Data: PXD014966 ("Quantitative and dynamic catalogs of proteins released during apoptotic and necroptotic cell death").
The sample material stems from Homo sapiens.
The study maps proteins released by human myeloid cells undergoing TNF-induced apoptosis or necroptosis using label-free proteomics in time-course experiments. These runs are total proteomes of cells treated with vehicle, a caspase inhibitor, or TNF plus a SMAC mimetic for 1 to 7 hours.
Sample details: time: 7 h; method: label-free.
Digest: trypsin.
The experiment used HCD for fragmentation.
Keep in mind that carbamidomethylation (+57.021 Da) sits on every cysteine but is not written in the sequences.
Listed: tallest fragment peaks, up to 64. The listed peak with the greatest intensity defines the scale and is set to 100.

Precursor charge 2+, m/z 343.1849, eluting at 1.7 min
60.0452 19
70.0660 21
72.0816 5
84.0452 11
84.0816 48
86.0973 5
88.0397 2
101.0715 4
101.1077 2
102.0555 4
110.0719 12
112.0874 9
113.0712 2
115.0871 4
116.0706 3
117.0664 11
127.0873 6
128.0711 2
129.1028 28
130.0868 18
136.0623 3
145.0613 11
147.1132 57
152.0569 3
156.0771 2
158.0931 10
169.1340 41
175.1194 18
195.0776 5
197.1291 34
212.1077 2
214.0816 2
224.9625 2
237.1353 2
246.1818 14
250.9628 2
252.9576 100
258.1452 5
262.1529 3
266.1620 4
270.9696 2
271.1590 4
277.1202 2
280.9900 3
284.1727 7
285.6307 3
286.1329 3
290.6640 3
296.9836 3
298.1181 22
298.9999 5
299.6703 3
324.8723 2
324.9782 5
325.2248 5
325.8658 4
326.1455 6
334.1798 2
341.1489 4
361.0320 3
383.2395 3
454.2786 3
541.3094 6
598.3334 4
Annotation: 147.1132 = y1, 284.1727 = y2, 383.2395 = y3, 454.2786 = y4, 541.3094 = y5, 271.1590 = y5(2+), 598.3334 = y6, 299.6703 = y6(2+), 145.0613 = b2, 129.1028 = y1-H2O, 130.0868 = y1-NH3, 266.1620 = y2-H2O, 262.1529 = y5-H2O(2+), 290.6640 = y6-H2O(2+), 214.0816 = b3-H2O, 60.0452 = a1, 117.0664 = a2, 334.1798 = prec-H2O(2+), 258.1452 = int(SAV), 72.0816 = immonium V, 84.0816 = immonium K-NH3, 101.1077 = immonium K, 110.0719 = immonium H
Peptide: SGSAVHK (high, 99%)
Modifications: none
Molecular formula: C28H48N10O10
Calculated monoisotopic mass: 684.3555 Da
Precursor error: -0.4 ppm
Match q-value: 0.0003
Residues whose order the peaks leave open: none